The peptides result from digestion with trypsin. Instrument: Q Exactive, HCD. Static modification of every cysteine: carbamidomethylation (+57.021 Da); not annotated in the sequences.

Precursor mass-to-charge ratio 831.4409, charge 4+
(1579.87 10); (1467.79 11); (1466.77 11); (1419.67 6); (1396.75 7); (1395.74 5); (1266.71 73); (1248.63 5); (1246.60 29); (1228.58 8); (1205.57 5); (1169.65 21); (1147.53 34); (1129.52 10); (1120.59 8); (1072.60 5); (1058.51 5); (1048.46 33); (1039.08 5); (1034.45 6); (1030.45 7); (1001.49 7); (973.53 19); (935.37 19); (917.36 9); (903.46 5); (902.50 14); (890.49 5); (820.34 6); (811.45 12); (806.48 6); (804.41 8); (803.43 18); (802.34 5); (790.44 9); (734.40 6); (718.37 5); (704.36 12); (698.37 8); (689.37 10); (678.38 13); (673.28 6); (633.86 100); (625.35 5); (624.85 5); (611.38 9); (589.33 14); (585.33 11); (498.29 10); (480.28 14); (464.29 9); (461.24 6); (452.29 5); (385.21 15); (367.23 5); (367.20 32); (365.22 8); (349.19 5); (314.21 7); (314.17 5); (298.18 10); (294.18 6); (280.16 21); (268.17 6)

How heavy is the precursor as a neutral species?
Neutral mass: 3321.734 Da; formula: (m/z − 1.00728) × 4.

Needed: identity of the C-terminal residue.
K, lysine.

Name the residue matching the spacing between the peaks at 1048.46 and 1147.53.
For a gap of 99.07, the match is valine (V), with residue mass 99.07.

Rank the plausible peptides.
1) EDGGADKFDIVVPSLSILAEPPVAVVDKNAEK 0.99

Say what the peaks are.
internal PVA	268.17
internal PSL-H2O	280.16
internal PPV	294.18
internal PSL	298.18
internal LAE	314.17
internal LSI	314.21
internal PPVA	365.22
internal PVAV	367.23
internal PSLS	385.21
y4	461.24
internal PPVAV	464.29
internal PSLSI	498.29
y11^2	585.33
y5	589.33
internal PSLSIL	611.38
y12-H2O^2	624.85
y12-NH3^2	625.35
y12^2	633.86
b7	673.28
y13-H2O^2	689.37
y13^2	698.37
y6	704.36
y15^2	790.44
b8-H2O	802.34
y7	803.43
b8	820.34
y17^2	890.49
y8	902.50
b9-H2O	917.36
b9	935.37
y9	973.53
b10-H2O	1030.45
y20^2	1039.08
b10	1048.46
y10	1072.60
b11-H2O	1129.52
b11	1147.53
y11	1169.65
b12-H2O	1228.58
b12	1246.60
y12	1266.71
y13	1395.74
y13 isotope	1396.75
y14	1466.77
y15	1579.87

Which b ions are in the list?
b7, b8, b9, b10, b11 and b12.